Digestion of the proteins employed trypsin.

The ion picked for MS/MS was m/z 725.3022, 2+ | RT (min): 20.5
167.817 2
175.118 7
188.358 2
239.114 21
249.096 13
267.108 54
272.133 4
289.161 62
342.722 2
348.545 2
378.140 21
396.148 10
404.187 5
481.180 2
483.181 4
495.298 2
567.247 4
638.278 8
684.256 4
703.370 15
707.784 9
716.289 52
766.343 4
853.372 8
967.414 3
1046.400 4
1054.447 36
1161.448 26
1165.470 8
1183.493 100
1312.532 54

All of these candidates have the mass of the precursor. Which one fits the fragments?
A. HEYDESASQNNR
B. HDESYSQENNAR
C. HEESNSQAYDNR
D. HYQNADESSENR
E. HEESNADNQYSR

Answer: C
Number of matched b and y ions: 6 for A, 2 for B, 17 for C, 4 for D and 9 for E.

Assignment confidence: very high
Fragment assignments:
mz,ion
1183.493,y10
289.161,y2
267.108,b2
1312.532,y11
716.289,p-H2O 2+
1054.447,y9
1161.448,b10
239.114,a2
378.140,b3-H2O
249.096,b2-H2O
396.148,b3
1165.470,y10-H2O
638.278,y5
853.372,y7
175.118,y1
404.187,y3
567.247,y4
272.133,y2-NH3
766.343,y6
1046.400,b9
483.181,b4
684.256,b6
967.414,y8